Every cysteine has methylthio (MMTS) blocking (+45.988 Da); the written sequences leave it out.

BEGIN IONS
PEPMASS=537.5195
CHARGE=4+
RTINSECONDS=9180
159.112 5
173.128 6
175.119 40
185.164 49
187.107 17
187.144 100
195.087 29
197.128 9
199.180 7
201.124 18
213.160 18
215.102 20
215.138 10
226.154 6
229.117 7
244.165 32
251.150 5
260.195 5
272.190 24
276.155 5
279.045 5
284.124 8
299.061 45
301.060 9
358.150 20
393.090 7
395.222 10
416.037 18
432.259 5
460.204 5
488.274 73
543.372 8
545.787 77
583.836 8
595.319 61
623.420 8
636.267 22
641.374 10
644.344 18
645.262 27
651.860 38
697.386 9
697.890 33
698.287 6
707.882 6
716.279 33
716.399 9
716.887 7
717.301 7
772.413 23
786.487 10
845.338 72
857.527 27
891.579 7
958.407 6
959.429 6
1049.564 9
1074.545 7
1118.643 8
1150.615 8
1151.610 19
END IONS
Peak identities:
mz,ion
175.119,y1 +R
543.372,y4 +VIR
272.190,y4 2+
395.222,y6 2+ +MD
488.274,y8 2+ +SV
545.787,y9 2+ +D
595.319,y10 2+ +V
651.860,y11 2+ +L
195.087,b2 +GH
358.150,b3 +Y
645.262,b6 +TEG
845.338,b8 +AE
641.374,y5-NH3
772.413,y6-NH3
698.287,b7-H2O
159.112,int SV-CO
185.164,int LV-CO
187.107,int SV
213.160,int LV
215.102,int VD
Interpretation: GHYTEGAELVDSVMDVIRR
Assignment confidence: very high, 99%
Precursor error: +0.6 ppm
Backbone bonds with an ion: 10 of 18
Protein: Tubulin beta chain (TUB2, P02557)
Position in protein: 104-122
Protein's organism: Saccharomyces cerevisiae
Stretches of unproven order: G1-H2, T4-G6, A7-E8, S12-V13, M14-D15, V16-R18

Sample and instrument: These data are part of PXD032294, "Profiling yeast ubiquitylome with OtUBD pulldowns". The biological material was derived from Saccharomyces cerevisiae. Protease used: trypsin. Note that the instrument was Q Exactive.